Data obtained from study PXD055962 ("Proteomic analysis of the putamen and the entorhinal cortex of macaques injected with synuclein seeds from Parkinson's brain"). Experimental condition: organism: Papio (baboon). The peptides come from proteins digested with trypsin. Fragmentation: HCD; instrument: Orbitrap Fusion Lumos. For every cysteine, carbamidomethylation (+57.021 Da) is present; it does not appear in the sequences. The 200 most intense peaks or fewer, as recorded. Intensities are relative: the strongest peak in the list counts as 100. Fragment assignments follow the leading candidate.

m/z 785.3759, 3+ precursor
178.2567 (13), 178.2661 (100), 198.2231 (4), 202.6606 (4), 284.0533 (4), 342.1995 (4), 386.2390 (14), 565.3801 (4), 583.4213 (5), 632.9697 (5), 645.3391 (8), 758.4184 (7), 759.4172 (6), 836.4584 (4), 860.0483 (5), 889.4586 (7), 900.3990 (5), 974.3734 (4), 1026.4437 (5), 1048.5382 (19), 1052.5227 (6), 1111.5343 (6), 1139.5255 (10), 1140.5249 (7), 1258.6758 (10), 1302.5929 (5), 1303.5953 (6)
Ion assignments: y4 = 386.2390, y6 = 645.3391, y7 = 758.4184, y7 isotope = 759.4172, y8 = 889.4586, b11 = 1026.4437, y9 = 1052.5227, a12 = 1111.5343, b12 = 1139.5255, b12 isotope = 1140.5249, b13 = 1302.5929, b13 isotope = 1303.5953
Assignment: [Gln->pyro-Glu]-QYVGAAHGMAGIYYMLMQPAAK
Conf.: fairly confident
Molecular formula: C107H160N26O28S3
Calculated mass: 2353.1058 Da
Precursor mass error: +0.1 ppm
Matched intensity: 31%
Neutral mass: 2353.106 Da